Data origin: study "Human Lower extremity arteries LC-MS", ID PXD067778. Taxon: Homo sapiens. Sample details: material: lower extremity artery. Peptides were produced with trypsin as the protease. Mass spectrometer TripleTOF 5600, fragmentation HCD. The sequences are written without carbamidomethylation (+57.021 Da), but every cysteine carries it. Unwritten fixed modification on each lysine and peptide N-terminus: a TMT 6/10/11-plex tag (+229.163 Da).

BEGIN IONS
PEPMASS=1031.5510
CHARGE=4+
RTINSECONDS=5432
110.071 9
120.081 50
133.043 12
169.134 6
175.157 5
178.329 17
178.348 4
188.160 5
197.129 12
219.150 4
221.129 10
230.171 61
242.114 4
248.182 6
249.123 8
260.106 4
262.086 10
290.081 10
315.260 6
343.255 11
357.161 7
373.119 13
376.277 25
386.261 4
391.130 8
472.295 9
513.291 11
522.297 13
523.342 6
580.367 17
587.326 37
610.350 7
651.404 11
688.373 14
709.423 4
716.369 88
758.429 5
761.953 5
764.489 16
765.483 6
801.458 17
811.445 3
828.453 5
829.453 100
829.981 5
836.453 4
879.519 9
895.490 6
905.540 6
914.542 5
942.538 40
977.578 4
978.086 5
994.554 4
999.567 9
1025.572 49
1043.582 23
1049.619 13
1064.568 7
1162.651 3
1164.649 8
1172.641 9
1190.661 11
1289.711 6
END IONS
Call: IEDELITFVCETASATCPVVHKDGIDLAGFK (confidence 0.99)
Mods: only the fixed ones | Elemental formula: C175[13C]12H299N40[15N]3O56S2 | Monoisotopic mass: 4122.1626 Da | Precursor mass error: +3.0 ppm | Cleavages seen: 18 of 30 | Protein match: Collagen alpha-1(XIV) chain (COL14A1, Q05707) | Location: 1201-1231 | Species: Homo sapiens | Observed mass: 4122.175 Da | Order taken from the database: V9-C17, P18-V20, H21-K22, G24-I25
Ion assignments:
- 110.071: H immonium
- 120.081: F immonium
- 133.043: C(cam) immonium
- 169.134: internal PV-CO
- 197.129: internal PV
- 221.129: internal TF-CO
- 230.171: whole tag
- 249.123: internal TF
- 260.106: internal VC
- 262.086: internal TC
- 290.081: internal CE
- 315.260: a1
- 343.255: b1
- 357.161: internal CPV
- 373.119: internal CET-H2O
- 376.277: y1
- 391.130: internal CET
- 472.295: b2
- 523.342: y2
- 580.367: y3
- 587.326: b3
- 610.350: internal HKD
- 651.404: y4
- 688.373: a4
- 709.423: internal VHKD
- 716.369: b4
- 764.489: y5
- 801.458: a5
- 811.445: b5-H2O
- 829.453: b5
- 829.981: y11++
- 879.519: y6
- 905.540: internal PVVHKD
- 914.542: a6
- 942.538: b6
- 977.578: y14++
- 978.086: y14++ iso1
- 1025.572: b7-H2O
- 1043.582: b7
- 1049.619: y8
- 1164.649: y9
- 1172.641: b8-H2O
- 1190.661: b8